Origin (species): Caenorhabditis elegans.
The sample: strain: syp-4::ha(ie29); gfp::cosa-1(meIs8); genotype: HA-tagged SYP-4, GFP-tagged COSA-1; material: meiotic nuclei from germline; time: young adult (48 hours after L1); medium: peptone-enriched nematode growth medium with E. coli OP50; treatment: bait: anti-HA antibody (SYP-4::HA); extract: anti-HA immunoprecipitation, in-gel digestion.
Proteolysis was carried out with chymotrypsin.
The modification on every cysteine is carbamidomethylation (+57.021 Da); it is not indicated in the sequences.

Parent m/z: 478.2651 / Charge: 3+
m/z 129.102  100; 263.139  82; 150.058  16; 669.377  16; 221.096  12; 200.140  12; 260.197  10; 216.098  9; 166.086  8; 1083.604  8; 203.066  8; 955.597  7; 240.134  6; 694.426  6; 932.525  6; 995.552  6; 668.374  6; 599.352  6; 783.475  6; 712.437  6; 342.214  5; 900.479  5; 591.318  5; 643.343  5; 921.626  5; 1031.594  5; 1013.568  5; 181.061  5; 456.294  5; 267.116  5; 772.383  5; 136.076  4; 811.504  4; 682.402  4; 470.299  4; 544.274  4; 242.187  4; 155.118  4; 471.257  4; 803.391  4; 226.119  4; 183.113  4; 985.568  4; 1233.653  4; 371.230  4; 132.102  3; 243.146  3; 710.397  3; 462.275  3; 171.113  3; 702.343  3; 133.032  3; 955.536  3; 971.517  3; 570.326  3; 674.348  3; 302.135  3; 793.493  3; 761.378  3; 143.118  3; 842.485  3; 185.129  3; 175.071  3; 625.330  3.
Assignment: AKSDVGGKVEKIAM
Assignment confidence: near certain, 99%
Modifications: none | Molecular formula: C61H109N17O20S | Mass error: -1.4 ppm | Intensity explained: 14% | Cleavages seen: 7 of 13 | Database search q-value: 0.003 | From protein: Disease resistance R13L4/SHOC-2-like LRR domain-containing protein (CELE_F56A8.3, Q95ZS5) | Neutral mass: 1431.773 Da | Order not shown by the fragments: A1-K2, S3-D4, G6-V9, K11-I12
Peak identities:
- y1, 150.058
- y2, 221.096
- y4, 462.275
- y5, 591.318
- y9, 932.525
- y10, 1031.594
- y12, 1233.653
- b2, 200.140
- b10, 971.517
- b2-NH3, 183.113